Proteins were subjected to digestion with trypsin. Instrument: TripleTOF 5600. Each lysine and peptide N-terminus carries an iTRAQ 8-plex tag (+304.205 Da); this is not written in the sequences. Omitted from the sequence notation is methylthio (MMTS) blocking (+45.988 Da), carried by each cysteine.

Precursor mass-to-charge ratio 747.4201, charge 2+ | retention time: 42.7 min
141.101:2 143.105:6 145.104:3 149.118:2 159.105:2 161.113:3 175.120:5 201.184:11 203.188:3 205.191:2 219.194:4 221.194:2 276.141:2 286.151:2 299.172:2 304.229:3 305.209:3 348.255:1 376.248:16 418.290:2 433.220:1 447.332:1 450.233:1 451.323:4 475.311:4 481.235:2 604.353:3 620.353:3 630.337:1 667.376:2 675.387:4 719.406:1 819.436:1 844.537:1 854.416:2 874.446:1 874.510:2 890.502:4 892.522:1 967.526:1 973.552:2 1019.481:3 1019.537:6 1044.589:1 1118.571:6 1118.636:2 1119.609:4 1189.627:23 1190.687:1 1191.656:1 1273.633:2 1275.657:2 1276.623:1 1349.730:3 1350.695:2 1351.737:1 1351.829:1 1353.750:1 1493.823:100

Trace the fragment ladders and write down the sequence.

The precursor's neutral mass is 1492.826 Da, given m/z 747.4201 and charge 2+.

y-ion series, C-terminus onward, starting at 19.018 (water plus a proton):
y1 175.120: +156.102 = R
y3 450.233: +275.113 = maybe F + Q, or M(+15.99) + Q; order not shown
y5 620.353: +170.120 = maybe A + V, or G + L/I; order not shown
y7 819.436: +199.083 = maybe A + Q; order not shown
y? 1118.571: +299.135 = a gap (residues unknown)
From: last y ion; to: whole peptide (MH+); difference: 375.26 = A with the terminal +304.21

From the N-terminus, the b series, with one proton (1.007) as its origin:
b1 376.248: +375.241 = A with the terminal +304.21
b2 475.311: +99.063 = V
b3 604.353: +129.042 = E
b4 675.387: +71.034 = A
b? 973.552: +298.165 = a gap (residues unknown)
b? 1044.589: +71.037 = A
b? 1191.656: +147.067 = F
Step from the final b ion to the whole peptide (MH+ - H2O): 284.17 = maybe Q + R; order not shown

From b 973.552, y 620.353 and the neutral mass: 99.06 = V
From b 1191.656, y 175.120 and the neutral mass: 128.06 = Q

The steps fix AVEA<199.083>VAFQR, where a mass stands for residues that they leave open.

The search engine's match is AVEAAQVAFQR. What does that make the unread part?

199.083: AQ, 199.096 by calculation
Peptide mass: 1492.830 Da (calculated).

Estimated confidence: 99%
Matched peaks: 1493.823 is precursor | 376.248 is b1 | 1118.571 is y10 | 1019.537 is y9 | 175.120 is y1 | 475.311 is b2 | 675.387 is b4 | 890.502 is y8 | 620.353 is y5 | 305.209 is intact tag | 604.353 is b3 | 874.510 is b6 | 286.151 is y2-17 | 973.552 is b7 | 433.220 is y3-17 | 819.436 is y7 | 348.255 is a1 | 447.332 is a2 | 450.233 is y3 | 1191.656 is b9 | 1044.589 is b8